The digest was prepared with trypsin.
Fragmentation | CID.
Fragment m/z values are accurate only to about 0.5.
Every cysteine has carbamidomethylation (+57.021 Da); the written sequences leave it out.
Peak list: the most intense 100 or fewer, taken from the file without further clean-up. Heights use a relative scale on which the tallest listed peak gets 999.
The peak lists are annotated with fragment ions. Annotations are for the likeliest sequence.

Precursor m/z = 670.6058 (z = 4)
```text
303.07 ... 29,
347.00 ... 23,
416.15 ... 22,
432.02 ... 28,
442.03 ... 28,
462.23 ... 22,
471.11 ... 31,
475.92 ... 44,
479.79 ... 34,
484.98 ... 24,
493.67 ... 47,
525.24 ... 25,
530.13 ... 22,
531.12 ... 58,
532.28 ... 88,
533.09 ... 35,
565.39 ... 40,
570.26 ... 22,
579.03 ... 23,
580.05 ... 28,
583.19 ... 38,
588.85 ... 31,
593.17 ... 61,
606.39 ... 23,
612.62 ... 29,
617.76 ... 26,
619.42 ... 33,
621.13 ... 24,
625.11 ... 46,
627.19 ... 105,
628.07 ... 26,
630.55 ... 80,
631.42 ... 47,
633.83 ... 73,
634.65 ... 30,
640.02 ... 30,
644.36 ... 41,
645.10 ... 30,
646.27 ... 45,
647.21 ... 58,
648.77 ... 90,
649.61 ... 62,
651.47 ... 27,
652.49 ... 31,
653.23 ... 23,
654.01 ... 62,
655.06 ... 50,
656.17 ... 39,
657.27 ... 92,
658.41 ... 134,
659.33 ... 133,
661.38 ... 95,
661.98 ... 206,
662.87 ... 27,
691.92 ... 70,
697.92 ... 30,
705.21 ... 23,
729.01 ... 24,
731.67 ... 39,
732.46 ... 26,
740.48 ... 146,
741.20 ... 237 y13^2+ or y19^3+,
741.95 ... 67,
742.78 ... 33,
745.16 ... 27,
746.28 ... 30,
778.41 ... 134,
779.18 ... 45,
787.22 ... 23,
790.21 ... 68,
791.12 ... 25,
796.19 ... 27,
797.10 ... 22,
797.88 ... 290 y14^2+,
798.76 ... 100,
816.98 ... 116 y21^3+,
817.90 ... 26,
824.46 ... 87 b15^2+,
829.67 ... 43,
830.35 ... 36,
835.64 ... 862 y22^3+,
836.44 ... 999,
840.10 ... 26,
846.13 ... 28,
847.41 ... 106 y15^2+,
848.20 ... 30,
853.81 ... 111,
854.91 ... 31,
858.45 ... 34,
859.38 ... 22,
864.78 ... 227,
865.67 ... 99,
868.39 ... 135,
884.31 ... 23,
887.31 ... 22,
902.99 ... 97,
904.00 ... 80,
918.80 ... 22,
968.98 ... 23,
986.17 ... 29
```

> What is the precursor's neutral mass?
2678.394 Da, calculated as (m/z − 1.00728) × 4.

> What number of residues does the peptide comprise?
It contains 24 residues.

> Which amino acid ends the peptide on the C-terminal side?
Residue: lysine (K).

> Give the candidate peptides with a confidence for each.
SSGDLFHELVLSKPHEISNISLEK - confident, 99%

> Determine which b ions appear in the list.
b15.